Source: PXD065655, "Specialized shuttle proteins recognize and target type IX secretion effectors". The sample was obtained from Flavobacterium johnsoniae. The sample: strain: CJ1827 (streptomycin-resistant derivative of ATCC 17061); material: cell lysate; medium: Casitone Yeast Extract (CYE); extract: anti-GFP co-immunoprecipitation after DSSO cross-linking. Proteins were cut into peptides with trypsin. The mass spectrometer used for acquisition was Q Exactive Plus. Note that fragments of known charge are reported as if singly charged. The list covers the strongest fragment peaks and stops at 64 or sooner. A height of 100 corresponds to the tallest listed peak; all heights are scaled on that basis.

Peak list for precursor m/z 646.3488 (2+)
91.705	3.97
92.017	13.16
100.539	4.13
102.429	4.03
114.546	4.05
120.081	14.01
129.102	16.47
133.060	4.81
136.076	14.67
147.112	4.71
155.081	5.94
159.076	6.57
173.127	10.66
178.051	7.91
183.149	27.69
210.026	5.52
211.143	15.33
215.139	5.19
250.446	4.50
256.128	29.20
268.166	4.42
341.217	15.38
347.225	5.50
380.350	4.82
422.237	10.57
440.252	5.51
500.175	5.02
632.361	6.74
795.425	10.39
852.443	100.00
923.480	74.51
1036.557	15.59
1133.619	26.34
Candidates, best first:
* TGPLAGYAVDSLK	0.99
Modifications: none; Chemical formula: C58H94N14O19; Calculated mass: 1290.6820 Da; Mass error: +0.8 ppm; Explained intensity: 78%; Backbone bonds with an ion: 8 of 12; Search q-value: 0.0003; Neutral mass: 1290.683 Da
Ion assignments: 129.10 = y1-H2O | 136.08 = immonium Y | 147.11 = y1 | 155.08 = int(GP) | 159.08 = b2 | 183.15 = int(PL-CO) | 211.14 = int(PL) | 256.13 = b3 | 268.17 = int(GPL) | 347.23 = y3 | 422.24 = b5-H2O | 440.25 = b5 | 632.36 = y6 | 795.43 = y7 | 852.44 = y8 | 923.48 = y9 | 1036.56 = y10 | 1133.62 = y11